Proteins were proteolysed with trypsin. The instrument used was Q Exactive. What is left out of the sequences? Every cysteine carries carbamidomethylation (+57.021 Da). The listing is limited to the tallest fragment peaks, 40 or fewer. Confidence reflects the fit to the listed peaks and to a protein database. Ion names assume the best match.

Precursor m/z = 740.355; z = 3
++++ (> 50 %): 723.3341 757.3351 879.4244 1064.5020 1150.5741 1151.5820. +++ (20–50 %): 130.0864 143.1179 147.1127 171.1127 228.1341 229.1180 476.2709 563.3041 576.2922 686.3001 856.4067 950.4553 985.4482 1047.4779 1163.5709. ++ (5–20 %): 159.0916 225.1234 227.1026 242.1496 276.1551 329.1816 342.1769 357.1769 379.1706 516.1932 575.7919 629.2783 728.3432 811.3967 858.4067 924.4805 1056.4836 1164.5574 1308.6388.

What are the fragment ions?
147.1127 y1 | 276.1551 y2 | 476.2709 y4 | 563.3041 y5 | 723.3341 y6 | 879.4244 y7 | 950.4553 y8 | 1064.5020 y9 | 1163.5709 y10 | 242.1496 b2 | 357.1769 b3 | 686.3001 b6 | 757.3351 b7 | 856.4067 b8 | 985.4482 b9 | 1056.4836 b10 | 130.0864 y1-NH3 | 1047.4779 y9-NH3 | 225.1234 b2-NH3 | 329.1816 a3 | 143.1179 internal-AV-CO | 171.1127 internal-AV | 228.1341 internal-AK(fo) | 229.1180 internal-VE | 342.1769 internal-NAK(fo)

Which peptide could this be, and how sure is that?
LQDAEEAVEAVNAK(fo)CSSLEK [90%]

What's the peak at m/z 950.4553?
The peak at m/z 950.4553 belongs to y8, i.e. the last 8 residues (AKCSSLEK), charge 1+.